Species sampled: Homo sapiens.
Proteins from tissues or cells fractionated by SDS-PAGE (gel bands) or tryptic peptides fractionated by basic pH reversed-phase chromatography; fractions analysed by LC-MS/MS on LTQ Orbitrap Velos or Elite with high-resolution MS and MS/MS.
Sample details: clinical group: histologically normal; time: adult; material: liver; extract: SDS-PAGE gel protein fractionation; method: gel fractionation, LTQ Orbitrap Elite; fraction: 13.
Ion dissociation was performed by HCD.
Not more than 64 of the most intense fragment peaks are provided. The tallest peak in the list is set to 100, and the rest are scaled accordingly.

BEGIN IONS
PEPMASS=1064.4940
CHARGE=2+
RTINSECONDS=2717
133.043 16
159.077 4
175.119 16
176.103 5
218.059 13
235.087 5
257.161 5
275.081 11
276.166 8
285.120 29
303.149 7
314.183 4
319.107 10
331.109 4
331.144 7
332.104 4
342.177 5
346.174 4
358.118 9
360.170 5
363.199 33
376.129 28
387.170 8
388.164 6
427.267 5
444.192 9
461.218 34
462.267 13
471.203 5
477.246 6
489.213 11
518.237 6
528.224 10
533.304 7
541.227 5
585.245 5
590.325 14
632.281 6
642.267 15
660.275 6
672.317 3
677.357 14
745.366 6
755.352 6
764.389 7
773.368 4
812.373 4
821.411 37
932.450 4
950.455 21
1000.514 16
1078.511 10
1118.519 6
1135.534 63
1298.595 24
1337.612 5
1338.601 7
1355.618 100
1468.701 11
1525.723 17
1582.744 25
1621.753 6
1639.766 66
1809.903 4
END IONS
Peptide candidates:
#1 TGC[Carbamidomethyl]GIGGGIGYGQEGSSGAVSTR	confident, 99%
Precursor mass error: +3.9 ppm
Matched intensity: 84%
Measured neutral mass: 2126.973 Da
Stretches of unproven order: T1-G2
Interpreted peaks: {"133.043": "Imm-C(cam)", "159.077": "b2", "175.119": "y1", "218.059": "int GC[Carbamidomethyl]", "275.081": "int GC[Carbamidomethyl]G", "276.166": "y2", "319.107": "b3", "331.144": "int C[Carbamidomethyl]GI", "346.174": "y3-NH3", "358.118": "b4-H2O", "363.199": "y3", "376.129": "b4", "388.164": "int GC[Carbamidomethyl]GI", "461.218": "a5", "462.267": "y4", "471.203": "b5-H2O", "489.213": "b5", "528.224": "b6-H2O", "533.304": "y5", "585.245": "b7-H2O", "590.325": "y6", "632.281": "a8", "642.267": "b8-H2O", "660.275": "b8", "677.357": "y7", "745.366": "a9", "755.352": "b9-H2O", "764.389": "y8", "773.368": "b9", "812.373": "b10-H2O", "821.411": "y9", "932.450": "y10-H2O", "950.455": "y10", "1078.511": "y11", "1135.534": "y12", "1298.595": "y13", "1337.612": "y14-H2O", "1338.601": "y14-NH3", "1355.618": "y14", "1468.701": "y15", "1525.723": "y16", "1582.744": "y17", "1621.753": "y18-H2O", "1639.766": "y18"}